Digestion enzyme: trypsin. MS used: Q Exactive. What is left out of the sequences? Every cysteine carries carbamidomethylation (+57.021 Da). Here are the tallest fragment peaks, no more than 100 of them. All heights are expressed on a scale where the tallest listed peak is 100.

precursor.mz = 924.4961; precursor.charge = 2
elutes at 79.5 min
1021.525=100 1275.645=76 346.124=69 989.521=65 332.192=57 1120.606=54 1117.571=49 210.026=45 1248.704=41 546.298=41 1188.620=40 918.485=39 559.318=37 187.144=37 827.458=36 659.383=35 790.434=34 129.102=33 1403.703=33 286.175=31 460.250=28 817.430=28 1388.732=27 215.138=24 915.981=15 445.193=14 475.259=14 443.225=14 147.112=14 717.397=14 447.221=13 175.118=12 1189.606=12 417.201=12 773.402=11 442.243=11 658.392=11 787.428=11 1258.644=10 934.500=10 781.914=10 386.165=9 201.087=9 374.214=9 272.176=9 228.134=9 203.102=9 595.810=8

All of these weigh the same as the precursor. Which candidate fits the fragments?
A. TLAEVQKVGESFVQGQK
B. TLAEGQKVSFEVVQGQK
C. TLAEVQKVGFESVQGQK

Final answer: B, TLAEGQKVSFEVVQGQK.

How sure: 0.99
Fragment ions:
129.10	y(1)-H2O
147.11	y(1)
187.14	a(2)
201.09	AE internal
215.14	b(2)
228.13	VQ internal
286.18	b(3)
332.19	y(3)
386.17	AEGQ internal
442.24	y(4)-H2O
443.23	y(4)-NH3
460.25	y(4)
559.32	y(5)
595.81	b(11)++
658.39	y(6)
717.40	y(13)++
773.40	y(14)-NH3++
781.91	y(14)++
787.43	y(7)
817.43	y(15)++
827.46	b(8)
915.98	p-NH3++
934.50	y(8)
1021.53	y(9)
1120.61	y(10)
1248.70	y(11)
1388.73	b(13)
Looks chimeric with: TEDVQSAQAQMLATQAR, charge 2, m/z 924.45; its peaks: y(1) 175.12, b(3) 346.12, y(3) 374.21, b(4) 445.19, y(4) 475.26, y(5) 546.30, y(6) 659.38, y(8) 918.49, y(9) 989.52, y(10) 1117.57, y(11) 1188.62, y(12) 1275.65, y(13) 1403.70